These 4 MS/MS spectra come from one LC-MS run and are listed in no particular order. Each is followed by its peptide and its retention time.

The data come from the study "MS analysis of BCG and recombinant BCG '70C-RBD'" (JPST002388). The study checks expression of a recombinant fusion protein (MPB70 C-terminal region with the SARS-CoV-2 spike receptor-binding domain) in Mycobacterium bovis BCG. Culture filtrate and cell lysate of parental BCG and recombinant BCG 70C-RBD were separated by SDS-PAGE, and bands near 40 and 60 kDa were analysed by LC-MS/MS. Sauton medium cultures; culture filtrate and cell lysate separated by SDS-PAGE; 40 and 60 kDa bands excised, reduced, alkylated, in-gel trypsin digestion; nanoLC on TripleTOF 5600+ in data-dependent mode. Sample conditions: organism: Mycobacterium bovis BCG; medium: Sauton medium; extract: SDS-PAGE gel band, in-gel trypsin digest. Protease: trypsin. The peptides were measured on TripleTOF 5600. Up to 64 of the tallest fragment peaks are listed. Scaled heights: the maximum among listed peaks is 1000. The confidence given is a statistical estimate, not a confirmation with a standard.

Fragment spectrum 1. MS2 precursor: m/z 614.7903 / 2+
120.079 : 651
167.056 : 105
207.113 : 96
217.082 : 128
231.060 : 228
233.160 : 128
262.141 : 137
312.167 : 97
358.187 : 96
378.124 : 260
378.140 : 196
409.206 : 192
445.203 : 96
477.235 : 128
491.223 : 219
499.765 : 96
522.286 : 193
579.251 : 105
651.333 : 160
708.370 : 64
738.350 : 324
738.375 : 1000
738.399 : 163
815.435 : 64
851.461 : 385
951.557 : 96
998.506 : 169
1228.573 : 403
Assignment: DDFISELFDK (99%)
Ion assignments:
120.079 → immonium F
217.082 → internal SE
231.060 → b2
262.141 → y2
378.124 → b3
409.206 → y3
477.235 → internal FISE
491.223 → b4
499.765 → y8²⁺
522.286 → y4
651.333 → y5
738.375 → y6
851.461 → y7
998.506 → y8
1228.573 → prec
Retention time: 26.6 min

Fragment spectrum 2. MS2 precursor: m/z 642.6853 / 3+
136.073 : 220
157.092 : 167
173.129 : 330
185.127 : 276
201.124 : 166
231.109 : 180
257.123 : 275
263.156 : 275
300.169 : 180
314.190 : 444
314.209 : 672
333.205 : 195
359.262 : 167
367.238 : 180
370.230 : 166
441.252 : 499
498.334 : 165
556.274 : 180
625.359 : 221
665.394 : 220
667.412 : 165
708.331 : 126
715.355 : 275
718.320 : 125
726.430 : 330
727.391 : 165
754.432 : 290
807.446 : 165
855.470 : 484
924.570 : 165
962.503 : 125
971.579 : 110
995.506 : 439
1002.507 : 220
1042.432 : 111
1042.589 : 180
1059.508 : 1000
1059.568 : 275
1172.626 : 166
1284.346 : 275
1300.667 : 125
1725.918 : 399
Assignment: SIIIAGAGAIGM[+15.9949]EFGYVLK (99%)
Ion assignments:
136.073 → immonium Y
173.129 → a2
185.127 → internal IA
201.124 → b2
257.123 → internal AGAG
314.209 → b3
359.262 → y3
498.334 → b5
665.394 → b8-H2O
726.430 → y6
754.432 → b9
855.470 → y7
924.570 → b11
1002.507 → y8
1059.508 → y9
1172.626 → y10
1300.667 → y12
1725.918 → y17
Retention time: 26.1 min

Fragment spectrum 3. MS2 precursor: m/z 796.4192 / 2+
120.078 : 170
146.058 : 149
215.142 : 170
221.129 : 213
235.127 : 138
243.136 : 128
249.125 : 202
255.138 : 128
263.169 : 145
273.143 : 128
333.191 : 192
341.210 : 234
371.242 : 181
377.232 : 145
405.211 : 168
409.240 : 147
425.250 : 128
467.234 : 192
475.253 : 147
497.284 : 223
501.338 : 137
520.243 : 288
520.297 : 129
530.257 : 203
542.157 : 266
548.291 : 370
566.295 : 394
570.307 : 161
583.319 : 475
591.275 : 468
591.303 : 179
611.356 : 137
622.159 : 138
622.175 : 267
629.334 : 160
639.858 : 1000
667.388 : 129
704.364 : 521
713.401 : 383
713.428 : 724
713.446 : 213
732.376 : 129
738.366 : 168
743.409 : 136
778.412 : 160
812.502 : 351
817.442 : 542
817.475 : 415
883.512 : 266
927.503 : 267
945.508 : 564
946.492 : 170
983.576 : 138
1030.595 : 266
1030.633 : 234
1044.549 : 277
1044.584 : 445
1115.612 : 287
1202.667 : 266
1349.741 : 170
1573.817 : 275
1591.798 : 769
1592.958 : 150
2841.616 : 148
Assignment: EIFSAVQIIADTER (99%)
Ion assignments:
215.142 → a2
243.136 → b2
405.211 → y3
409.240 → y7²⁺
520.243 → y4
530.257 → b5-H2O
548.291 → b5
591.275 → y5
629.334 → b6-H2O
704.364 → y6
817.442 → y7
927.503 → y8-H2O
945.508 → y8
983.576 → b9-H2O
1044.584 → y9
1115.612 → y10
1202.667 → y11
1349.741 → y12
Retention time: 24.6 min

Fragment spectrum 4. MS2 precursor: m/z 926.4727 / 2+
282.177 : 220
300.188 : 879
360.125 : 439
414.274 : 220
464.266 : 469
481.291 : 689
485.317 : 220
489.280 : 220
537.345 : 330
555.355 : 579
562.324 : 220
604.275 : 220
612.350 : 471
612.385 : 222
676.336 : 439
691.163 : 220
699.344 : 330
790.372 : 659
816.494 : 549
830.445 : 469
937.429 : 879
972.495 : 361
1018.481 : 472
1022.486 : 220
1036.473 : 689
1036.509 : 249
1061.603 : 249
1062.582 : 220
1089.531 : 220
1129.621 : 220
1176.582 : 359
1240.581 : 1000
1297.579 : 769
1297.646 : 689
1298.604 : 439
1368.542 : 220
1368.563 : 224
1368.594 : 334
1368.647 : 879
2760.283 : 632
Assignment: SVIIAAGGFVM[+15.9949]NPDM[+15.9949]VAK (99%)
Ion assignments:
282.177 → b3-H2O
300.188 → b3
360.125 → internal PDM[+15.9949]
464.266 → y4
537.345 → b6-H2O
555.355 → b6
612.385 → b7
676.336 → y6
790.372 → y7
816.494 → b9
937.429 → y8
972.495 → y9-CH4SO
1018.481 → y9-H2O
1036.473 → y9
1062.582 → b11
1176.582 → b12
1240.581 → y11
1297.579 → y12
1298.604 → y12+i
1368.647 → y13
Retention time: 20.3 min